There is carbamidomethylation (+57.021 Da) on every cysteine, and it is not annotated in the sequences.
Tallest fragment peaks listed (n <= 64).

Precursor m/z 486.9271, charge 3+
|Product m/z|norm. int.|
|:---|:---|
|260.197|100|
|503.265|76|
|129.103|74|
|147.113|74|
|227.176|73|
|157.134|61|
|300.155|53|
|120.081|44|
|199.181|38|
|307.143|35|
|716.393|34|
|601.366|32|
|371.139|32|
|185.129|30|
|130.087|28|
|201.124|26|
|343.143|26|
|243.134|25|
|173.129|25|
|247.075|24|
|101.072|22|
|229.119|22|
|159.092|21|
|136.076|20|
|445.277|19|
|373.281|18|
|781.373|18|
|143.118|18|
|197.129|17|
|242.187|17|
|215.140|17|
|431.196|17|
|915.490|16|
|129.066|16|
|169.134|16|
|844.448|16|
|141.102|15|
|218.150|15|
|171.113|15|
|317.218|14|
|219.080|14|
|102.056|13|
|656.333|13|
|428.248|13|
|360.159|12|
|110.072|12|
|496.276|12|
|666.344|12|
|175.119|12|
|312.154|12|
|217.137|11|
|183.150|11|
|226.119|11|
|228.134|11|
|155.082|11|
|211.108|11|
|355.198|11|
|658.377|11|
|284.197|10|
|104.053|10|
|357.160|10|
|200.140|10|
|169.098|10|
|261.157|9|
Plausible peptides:
#1 ALDMIAGAN[Deamidated]GVQVAK | 99%
Mods: deamidation on N9; Chemical formula: C62H107N17O21S; Theoretical neutral mass: 1457.7548 Da; Precursor error: +3.2 ppm; Explained intensity: 38%; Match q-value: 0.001; Precursor neutral mass: 1457.759 Da
What each peak is: {"Q immonium": 101.07, "M immonium": 104.05, "y1-H2O": 129.10, "y1-NH3": 130.09, "y1": 147.11, "a2": 157.13, "b2": 185.13, "y2-H2O": 200.14, "y2-NH3": 201.12, "y2": 218.15, "b3": 300.16, "y3": 317.22, "int LDM": 360.16, "y4-NH3": 428.25, "b4": 431.20, "y4": 445.28, "y6": 601.37, "y7": 716.39, "y9": 844.45, "y10": 915.49}

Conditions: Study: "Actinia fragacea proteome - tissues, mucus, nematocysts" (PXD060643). Derived from Actinia fragacea. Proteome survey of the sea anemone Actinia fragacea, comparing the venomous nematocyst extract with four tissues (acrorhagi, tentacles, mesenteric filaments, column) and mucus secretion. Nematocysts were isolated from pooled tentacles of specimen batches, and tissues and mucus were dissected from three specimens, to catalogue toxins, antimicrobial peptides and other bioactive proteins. Conditions of this sample: extract: SDT buffer protein extract, trypsin digest. The proteins underwent trypsin digestion. For these measurements the instrument was Q Exactive HF and fragmentation was done by HCD.